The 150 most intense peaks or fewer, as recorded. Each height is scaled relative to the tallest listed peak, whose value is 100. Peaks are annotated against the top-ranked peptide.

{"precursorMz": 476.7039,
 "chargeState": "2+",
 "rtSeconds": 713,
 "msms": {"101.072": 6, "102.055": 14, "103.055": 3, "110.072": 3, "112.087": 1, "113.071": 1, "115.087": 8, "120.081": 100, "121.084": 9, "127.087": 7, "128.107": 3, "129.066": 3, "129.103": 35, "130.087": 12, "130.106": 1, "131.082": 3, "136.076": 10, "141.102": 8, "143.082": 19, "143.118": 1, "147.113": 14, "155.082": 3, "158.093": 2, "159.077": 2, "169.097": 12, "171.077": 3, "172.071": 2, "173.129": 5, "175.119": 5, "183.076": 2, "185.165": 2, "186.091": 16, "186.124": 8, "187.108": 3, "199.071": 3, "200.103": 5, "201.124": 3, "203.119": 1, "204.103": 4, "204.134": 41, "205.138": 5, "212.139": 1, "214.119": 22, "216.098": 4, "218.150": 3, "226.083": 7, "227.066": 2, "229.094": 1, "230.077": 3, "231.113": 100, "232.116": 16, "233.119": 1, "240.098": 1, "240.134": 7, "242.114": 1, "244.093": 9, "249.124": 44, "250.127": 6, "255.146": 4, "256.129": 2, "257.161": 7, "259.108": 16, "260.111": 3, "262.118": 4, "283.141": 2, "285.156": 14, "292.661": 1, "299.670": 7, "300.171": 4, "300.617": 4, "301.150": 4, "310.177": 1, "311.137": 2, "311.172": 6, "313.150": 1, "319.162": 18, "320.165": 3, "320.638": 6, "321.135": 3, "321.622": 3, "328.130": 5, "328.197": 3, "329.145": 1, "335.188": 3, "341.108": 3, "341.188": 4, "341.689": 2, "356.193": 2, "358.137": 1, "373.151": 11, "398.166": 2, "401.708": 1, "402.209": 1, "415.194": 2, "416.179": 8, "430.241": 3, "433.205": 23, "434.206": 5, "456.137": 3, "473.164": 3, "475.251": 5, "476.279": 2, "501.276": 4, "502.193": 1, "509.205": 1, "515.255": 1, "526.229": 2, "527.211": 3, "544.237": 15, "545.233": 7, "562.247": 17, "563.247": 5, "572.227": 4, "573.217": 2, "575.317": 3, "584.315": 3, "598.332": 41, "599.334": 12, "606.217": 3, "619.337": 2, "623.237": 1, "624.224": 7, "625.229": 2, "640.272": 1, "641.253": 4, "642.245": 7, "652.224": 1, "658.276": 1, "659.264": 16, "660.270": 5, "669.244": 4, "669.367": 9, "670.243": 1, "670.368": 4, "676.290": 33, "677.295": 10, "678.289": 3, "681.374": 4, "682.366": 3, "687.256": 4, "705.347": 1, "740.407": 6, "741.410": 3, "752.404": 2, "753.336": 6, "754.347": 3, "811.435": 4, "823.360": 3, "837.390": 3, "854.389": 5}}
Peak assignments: 147.113 is y1, 204.134 is y2, 319.162 is y3, 433.205 is y4, 562.247 is y5, 676.290 is y6, 823.360 is y7, 129.103 is y1-H2O, 130.087 is y1-NH3, 186.124 is y2-H2O, 187.108 is y2-NH3, 301.150 is y3-H2O, 415.194 is y4-H2O, 416.179 is y4-NH3, 544.237 is y5-H2O, 658.276 is y6-H2O, 659.264 is y6-NH3, 259.108 is b2-H2O, 373.151 is b3-H2O, 502.193 is b4-H2O, 102.055 is a1, 249.124 is a2, 216.098 is internal NE-CO, 226.083 is internal NE-H2O, 230.077 is internal ND, 244.093 is internal NE, 262.118 is internal FN, 358.137 is internal NEN, 473.164 is internal NEND, 120.081 is imm(F), 121.084 is imm(F) iso1, 130.106 is y1-H2O iso1, 205.138 is y2 iso1, 250.127 is a2 iso1, 260.111 is b2-H2O iso1, 320.165 is y3 iso1, 434.206 is y4 iso1, 563.247 is y5 iso1, 660.270 is y6-NH3 iso1, 677.295 is y6 iso1
Suggested sequence: EFNENDGK (confidence 0.99)
Modifications: none
Theoretical neutral mass: 951.3934 Da
Organism: Chlorella vulgaris
Precursor neutral mass: 951.393 Da
Order not fixed by the main ion series: none

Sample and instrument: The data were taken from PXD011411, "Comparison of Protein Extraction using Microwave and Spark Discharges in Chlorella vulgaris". The sample is from Chlorella vulgaris. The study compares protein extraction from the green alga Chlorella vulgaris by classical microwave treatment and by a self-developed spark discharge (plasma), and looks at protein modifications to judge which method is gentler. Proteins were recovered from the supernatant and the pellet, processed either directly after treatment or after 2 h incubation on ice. Experimental condition: material: whole cells; treatment: spark discharge; extract: pellet; time: directly processed. enzyme=trypsin. Fragmentation by HCD; spectra measured on Q Exactive.